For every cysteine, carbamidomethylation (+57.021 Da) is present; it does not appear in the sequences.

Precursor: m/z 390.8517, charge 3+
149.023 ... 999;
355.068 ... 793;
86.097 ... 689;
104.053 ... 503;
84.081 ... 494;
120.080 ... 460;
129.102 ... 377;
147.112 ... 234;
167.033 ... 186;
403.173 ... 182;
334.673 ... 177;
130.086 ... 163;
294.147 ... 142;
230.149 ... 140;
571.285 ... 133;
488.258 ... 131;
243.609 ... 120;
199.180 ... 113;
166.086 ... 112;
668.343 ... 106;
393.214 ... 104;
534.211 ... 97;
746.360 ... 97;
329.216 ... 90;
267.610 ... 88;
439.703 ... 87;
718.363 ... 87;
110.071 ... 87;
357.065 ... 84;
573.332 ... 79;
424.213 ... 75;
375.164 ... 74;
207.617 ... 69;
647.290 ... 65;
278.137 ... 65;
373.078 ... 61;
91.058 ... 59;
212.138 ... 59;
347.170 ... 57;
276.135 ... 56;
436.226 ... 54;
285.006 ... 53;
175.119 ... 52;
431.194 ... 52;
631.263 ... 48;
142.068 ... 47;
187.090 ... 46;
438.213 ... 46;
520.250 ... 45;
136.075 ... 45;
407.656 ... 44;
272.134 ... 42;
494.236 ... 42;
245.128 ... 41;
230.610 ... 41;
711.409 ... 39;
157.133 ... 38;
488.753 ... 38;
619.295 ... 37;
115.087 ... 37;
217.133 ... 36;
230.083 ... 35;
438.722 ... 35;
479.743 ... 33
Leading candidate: MMRDPFVM(ox)K
Est. probability: 99%
Theoretical neutral mass: 1169.5395 Da | Mass error: -5.3 ppm | Cleavages seen: 6 of 8 | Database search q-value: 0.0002 | Protein match: Pyruvate:ferredoxin oxidoreductase alpha subunit (porA, A0A0K2G8Q9) | Residues: 237-245
Peak identities:
147.112: y1
294.147: y2
393.214: y3
520.250: y8(2+)
347.170: y8(3+)
534.211: b4
267.610: b4(2+)
631.263: b5
129.102: y1-H2O
130.086: y1-NH3
230.149: y2-CH4SO
276.135: y2-H2O
329.216: y3-CH4SO
573.332: y5-CH4SO
403.173: internal MRD
84.081: imm. K-NH3
104.053: imm. M
120.080: imm. F

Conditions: Organism: Nitrospira moscoviensis. Conditions of this sample: run type: fraction series; strain: M-1; genome: NZ_CP011801.1; material: cells; medium: NOB mineral salts medium with nitrite; setting: membrane bioreactor, steady state; extract: soluble protein fraction, high pH reversed-phase fractionated; fraction: high pH fraction 6. Digestion of the proteins employed trypsin. The instrument in this experiment was Q Exactive.